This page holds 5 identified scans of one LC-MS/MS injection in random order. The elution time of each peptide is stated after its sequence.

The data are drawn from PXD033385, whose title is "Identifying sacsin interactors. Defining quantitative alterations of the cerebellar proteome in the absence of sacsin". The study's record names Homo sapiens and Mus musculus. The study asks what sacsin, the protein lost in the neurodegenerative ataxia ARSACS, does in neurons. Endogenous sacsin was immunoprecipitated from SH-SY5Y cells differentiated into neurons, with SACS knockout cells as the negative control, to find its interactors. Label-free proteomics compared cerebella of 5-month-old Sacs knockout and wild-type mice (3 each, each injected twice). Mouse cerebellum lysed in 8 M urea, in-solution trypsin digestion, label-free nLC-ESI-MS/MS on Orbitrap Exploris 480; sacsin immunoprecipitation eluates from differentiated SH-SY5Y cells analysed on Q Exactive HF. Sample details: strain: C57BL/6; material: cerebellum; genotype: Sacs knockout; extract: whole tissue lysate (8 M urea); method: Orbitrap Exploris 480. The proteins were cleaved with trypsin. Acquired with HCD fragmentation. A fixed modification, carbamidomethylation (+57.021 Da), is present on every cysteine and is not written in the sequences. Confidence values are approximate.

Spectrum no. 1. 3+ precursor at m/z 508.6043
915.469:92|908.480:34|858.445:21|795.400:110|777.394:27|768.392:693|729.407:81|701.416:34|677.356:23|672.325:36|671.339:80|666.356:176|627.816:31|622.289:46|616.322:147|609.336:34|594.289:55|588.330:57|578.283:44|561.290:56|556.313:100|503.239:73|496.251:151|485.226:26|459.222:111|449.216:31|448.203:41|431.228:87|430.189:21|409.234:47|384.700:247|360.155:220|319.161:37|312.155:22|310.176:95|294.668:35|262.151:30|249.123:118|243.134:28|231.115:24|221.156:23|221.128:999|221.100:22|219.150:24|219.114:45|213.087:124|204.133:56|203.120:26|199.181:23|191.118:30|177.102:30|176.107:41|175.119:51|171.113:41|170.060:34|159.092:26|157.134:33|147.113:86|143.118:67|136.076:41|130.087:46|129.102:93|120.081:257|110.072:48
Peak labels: y1 +R 175.119, y2 +S 262.151, y4 +SF 496.251, y5 +L 609.336, y6 +G 666.356, y7 +E 795.400, y8 +L 908.480, b4 503.239, b5 +I 616.322, b6 +L 729.407, b7 +E 858.445, b8 +G 915.469, y7-H2O 777.394, b4-H2O 485.226, a5 588.330, a6 701.416, F immonium 120.081
Suggested sequence: MRQSILEGLSFSR, 99%
Recorded at 52.1 min

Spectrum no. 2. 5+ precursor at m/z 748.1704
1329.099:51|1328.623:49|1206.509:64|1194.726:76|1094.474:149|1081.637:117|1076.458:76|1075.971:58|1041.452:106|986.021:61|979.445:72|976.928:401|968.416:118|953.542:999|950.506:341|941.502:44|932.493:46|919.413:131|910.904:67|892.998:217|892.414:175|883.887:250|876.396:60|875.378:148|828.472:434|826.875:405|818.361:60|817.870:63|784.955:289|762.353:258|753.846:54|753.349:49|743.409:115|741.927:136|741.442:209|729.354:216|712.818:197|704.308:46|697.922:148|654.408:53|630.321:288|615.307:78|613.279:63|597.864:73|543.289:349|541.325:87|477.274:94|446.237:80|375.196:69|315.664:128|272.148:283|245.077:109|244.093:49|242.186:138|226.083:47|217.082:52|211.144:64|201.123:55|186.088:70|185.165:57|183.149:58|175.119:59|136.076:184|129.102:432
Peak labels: y1 +R 175.119, y3 +AE 375.196, y4 +A 446.237, y5 +P 543.289, y5²⁺ 272.148, y6 +S 630.321, y6²⁺ 315.664, y7 +I 743.409, y9 +PL 953.542, y9²⁺ 477.274, y10 +K 1081.637, y10²⁺ 541.325, y11 +L 1194.726, y11²⁺ 597.864, y12²⁺ +I 654.408, y13²⁺ +S 697.922, y14²⁺ +S 741.442, y15²⁺ +S 784.955, y16²⁺ +S 828.472, y17²⁺ +E 892.998, y18²⁺ +D 950.506, y19²⁺ +A 986.021, b5 615.307, b6 +N 729.354, b7 +Y 892.414, b8 +S 979.445, b9 +D 1094.474, b12²⁺ +KSD 712.818, b13²⁺ +V 762.353, b14²⁺ +E 826.875, b16²⁺ +NA 919.413, b16³⁺ 613.279, b17²⁺ +D 976.928, b18²⁺ +E 1041.452, y18-H2O²⁺ 941.502, b9-H2O 1076.458, b12-NH3²⁺ 704.308, b13-H2O²⁺ 753.349, b13-NH3²⁺ 753.846, b14-H2O²⁺ 817.870, b14-NH3²⁺ 818.361, b16-NH3²⁺ 910.904, b17-NH3²⁺ 968.416, b22-H2O²⁺ 1206.509, internal-PL-CO 183.149, internal-NA 186.088, internal-IS 201.123, internal-PL 211.144, internal-SE 217.082, internal-EN-H2O 226.083, internal-LK 242.186, internal-EN 244.093, internal-DE 245.077, Y immonium 136.076
Suggested sequence: ERISENYSDKSDVENADESSSSILKPLISPAAER, 99%
Recorded at 49.0 min

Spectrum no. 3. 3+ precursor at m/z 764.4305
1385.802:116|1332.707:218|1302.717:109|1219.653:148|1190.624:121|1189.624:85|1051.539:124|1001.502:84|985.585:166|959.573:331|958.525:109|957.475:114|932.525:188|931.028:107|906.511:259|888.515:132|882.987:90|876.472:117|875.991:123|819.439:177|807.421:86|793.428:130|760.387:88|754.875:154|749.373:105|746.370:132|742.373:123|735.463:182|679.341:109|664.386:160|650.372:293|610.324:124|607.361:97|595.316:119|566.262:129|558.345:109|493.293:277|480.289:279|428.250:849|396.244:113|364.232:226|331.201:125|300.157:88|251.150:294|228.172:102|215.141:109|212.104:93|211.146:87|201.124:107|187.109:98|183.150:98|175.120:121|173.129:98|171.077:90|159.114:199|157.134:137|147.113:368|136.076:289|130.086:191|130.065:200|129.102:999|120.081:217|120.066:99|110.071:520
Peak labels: y1 +K 147.113, y3 +PS 331.201, y4 +P 428.250, y7²⁺ +HLL 396.244, y9 +PA 959.573, y9²⁺ 480.289, y13 1385.802, y16²⁺ +HEL 882.987, b2 +VK 228.172, b6 664.386, b7 +E 793.428, b8 +L 906.511, b11 +PSE 1219.653, b11²⁺ 610.324, b12 +L 1332.707, b15²⁺ +PAH 819.439, b16²⁺ +L 875.991, b17²⁺ +L 932.525, y1-H2O 129.102, y1-NH3 130.086, b2-NH3 211.146, b8-H2O 888.515, internal-HL 251.150, internal-LEG 300.157, internal-PSELPA 595.316, H immonium 110.071
Suggested sequence: VKLEGHELPSELPAHLLPPSK, 99%
Recorded at 48.3 min

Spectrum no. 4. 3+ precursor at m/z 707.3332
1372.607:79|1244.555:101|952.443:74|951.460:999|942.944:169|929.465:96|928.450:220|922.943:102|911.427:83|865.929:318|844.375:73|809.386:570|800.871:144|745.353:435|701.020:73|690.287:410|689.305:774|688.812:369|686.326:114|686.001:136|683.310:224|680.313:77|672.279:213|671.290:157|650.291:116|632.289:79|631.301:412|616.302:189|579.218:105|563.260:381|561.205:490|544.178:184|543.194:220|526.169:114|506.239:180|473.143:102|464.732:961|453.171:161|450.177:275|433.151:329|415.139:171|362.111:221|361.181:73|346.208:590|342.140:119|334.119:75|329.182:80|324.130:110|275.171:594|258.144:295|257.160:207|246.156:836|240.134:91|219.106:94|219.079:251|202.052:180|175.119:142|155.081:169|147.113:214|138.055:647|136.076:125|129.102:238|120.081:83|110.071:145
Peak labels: y1 +R 175.119, y2 +A 246.156, y3 +D 361.181, y8 928.450, y8²⁺ 464.732, y11²⁺ +FAD 631.301, y12²⁺ +D 688.812, y13²⁺ +I 745.353, y14²⁺ +Q 809.386, y15²⁺ +L 865.929, y16²⁺ +N 922.943, y17²⁺ +G 951.460, b2 +AM[Oxidation] 219.079, y6-NH3 686.326, y8-NH3 911.427, y11-NH3 1244.555, y14-NH3²⁺ 800.871, y17-NH3²⁺ 942.944, b2-CH4SO 155.081, parent-CH4SO³⁺ 686.001, internal-PQRADD 683.310, F immonium 120.081
Suggested sequence: AM[Oxidation]GNLQIDFADPQRADDAR, 99%
Recorded at 43.2 min

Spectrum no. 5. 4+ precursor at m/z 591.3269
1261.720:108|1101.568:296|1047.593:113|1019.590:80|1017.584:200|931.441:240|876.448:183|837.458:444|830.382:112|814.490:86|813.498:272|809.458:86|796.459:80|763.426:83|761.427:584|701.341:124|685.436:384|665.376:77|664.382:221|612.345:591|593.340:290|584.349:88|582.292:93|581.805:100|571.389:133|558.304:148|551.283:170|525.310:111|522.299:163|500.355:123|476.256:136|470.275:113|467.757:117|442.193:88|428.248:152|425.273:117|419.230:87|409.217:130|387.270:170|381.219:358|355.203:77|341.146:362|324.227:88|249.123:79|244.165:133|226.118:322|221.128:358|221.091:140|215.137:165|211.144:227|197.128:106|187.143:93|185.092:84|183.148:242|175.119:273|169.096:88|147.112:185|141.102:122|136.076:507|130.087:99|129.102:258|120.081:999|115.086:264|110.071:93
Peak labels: y1 +R 175.119, y3 +SF 409.217, y4 +L 522.299, y5 +A 593.340, y6 +A 664.382, y7 +P 761.427, y7²⁺ 381.219, y8 +D 876.448, y10 +PQ 1101.568, y10²⁺ 551.283, y14²⁺ 763.426, b5 525.310, b6 +S 612.345, b7²⁺ +P 355.203, b8 +Q 837.458, b8²⁺ 419.230, b9²⁺ +P 467.757, b10 +L 1047.593, b12 +LT 1261.720, a6 584.349, a8 809.458, internal-PA-CO 141.102, internal-PA 169.096, internal-PL-CO 183.148, internal-SP 185.092, internal-TL-CO 187.143, internal-TL-H2O 197.128, internal-PL 211.144, internal-TL 215.137, internal-PQ 226.118, internal-PLL 324.227, internal-PQD 341.146, internal-PLLT 425.273, internal-TPQD 442.193, F immonium 120.081
Suggested sequence: RPGTLSPQPLLTPQDPAALSFR, 99%
Recorded at 58.5 min